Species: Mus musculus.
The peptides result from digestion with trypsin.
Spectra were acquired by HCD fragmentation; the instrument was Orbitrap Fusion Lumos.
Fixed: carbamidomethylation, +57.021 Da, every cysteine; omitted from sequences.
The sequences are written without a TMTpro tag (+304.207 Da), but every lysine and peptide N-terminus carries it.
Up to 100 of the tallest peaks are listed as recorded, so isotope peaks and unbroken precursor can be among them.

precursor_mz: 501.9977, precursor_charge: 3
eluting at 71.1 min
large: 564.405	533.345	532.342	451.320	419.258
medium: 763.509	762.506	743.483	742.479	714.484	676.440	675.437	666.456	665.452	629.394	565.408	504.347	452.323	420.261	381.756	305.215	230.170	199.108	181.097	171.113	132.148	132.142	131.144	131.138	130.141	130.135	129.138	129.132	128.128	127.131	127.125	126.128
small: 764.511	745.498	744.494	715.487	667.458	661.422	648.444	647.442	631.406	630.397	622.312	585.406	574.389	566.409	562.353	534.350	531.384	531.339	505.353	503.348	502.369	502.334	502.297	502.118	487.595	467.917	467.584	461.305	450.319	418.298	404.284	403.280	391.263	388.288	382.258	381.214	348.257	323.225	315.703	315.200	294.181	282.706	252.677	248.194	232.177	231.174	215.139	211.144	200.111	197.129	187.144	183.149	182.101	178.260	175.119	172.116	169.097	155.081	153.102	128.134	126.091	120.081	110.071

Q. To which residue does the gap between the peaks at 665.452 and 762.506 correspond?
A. The step is 97.054; proline (P) has residue mass 97.053 and matches it.

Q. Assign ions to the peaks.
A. 451.320 (y1+); 564.405 (y2+); 282.706 (y2++); 665.452 (y3+); 762.506 (y4+); 381.756 (y4++); 419.258 (b1+); 532.342 (b2+); 629.394 (b3+); 742.479 (b4+); 647.442 (y3-H2O+); 744.494 (y4-H2O+); 391.263 (a1+); 504.347 (a2+); 714.484 (a4+); 171.113 (internal-PT-CO); 181.097 (internal-PT-H2O); 183.149 (internal-IP-CO); 187.144 (internal-TL-CO); 197.129 (internal-TL-H2O); 199.108 (internal-PT); 211.144 (internal-IP); 215.139 (internal-TL); 305.215 (intact tag); 126.128 (tag reporter); 127.125 (tag reporter); 127.131 (tag reporter); 128.128 (tag reporter); 128.134 (tag reporter); 129.132 (tag reporter); 129.138 (tag reporter); 130.135 (tag reporter); 130.141 (tag reporter); 131.138 (tag reporter); 131.144 (tag reporter); 132.142 (tag reporter); 132.148 (tag reporter); 172.116 (internal-PT-CO isotope); 182.101 (internal-PT-H2O isotope); 200.111 (internal-PT isotope); 382.258 (y4++ isotope); 420.261 (b1+ isotope); 452.323 (y1+ isotope); 505.353 (a2+ isotope); 533.345 (b2+ isotope); 534.350 (b2+ 2nd isotope); 565.408 (y2+ isotope); 566.409 (y2+ 2nd isotope); 630.397 (b3+ isotope); 631.406 (b3+ 2nd isotope); 648.444 (y3-H2O+ isotope); 666.456 (y3+ isotope); 667.458 (y3+ 2nd isotope); 715.487 (a4+ isotope); 743.483 (b4+ isotope); 745.498 (y4-H2O+ isotope); 763.509 (y4+ isotope); 764.511 (y4+ 2nd isotope)

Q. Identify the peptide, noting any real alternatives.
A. {"NIPIPTLK": "99%"}

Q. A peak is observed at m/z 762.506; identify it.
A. The identity of the m/z 762.506 peak is y4+: the last 4 residues (PTLK), charge 1+.

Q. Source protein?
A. Tropomodulin-1 (Tmod1, P49813), residues 207 to 214; the same sequence is also encoded elsewhere (other genes: 2).

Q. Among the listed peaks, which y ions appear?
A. y1, y2, y3 and y4.

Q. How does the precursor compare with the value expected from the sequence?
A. The mass error is +2.1 ppm, as the calculated m/z is 501.9967.